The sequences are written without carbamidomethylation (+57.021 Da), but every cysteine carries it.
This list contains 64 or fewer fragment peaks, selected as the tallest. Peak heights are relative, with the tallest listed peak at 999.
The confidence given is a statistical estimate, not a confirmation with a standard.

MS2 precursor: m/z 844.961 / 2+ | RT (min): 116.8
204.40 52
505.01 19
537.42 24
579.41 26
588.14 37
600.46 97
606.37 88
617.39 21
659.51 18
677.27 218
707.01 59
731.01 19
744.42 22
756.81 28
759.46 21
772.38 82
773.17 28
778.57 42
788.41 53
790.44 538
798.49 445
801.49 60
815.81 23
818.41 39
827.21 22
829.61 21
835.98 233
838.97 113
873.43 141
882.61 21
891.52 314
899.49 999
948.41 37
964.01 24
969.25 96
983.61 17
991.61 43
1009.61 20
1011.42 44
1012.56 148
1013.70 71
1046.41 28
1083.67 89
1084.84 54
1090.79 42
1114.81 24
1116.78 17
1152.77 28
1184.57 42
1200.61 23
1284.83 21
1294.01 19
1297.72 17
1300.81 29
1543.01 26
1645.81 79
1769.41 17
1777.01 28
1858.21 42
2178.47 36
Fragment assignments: 600.46: y6, 606.37: b5, 659.51: b6-18, 677.27: b6, 707.01: y14^2, 772.38: b7-18, 790.44: b7, 798.49: y8, 835.98: prec-18^2, 873.43: b8-18, 882.61: y9-17, 891.52: b8, 899.49: y9, 1012.56: y10, 1013.70: y10+i, 1083.67: y11, 1084.84: y11+i, 1184.57: y12, 1543.01: b15
Proposed sequence: YIEVTAITPTPLGEGK
Reliability: 99%
Theoretical neutral mass: 1687.9033 Da | Intensity explained: 72% | Species: Desulfonema magnum | Measured neutral mass: 1687.907 Da | Order not shown by the fragments: Y1-I2, E3-V4, P9-T10, P11-G15

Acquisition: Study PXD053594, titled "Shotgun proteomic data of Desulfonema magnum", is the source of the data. organism=Desulfonema magnum str. Montpellier. Experimental condition: material: cells; medium: propionate; extract: whole-cell lysate, in-solution tryptic digest (shotgun). Digested with trypsin. The instrument used was Bruker Daltonics amaZon series. MS2 resolution: low (0.5 m/z tolerance).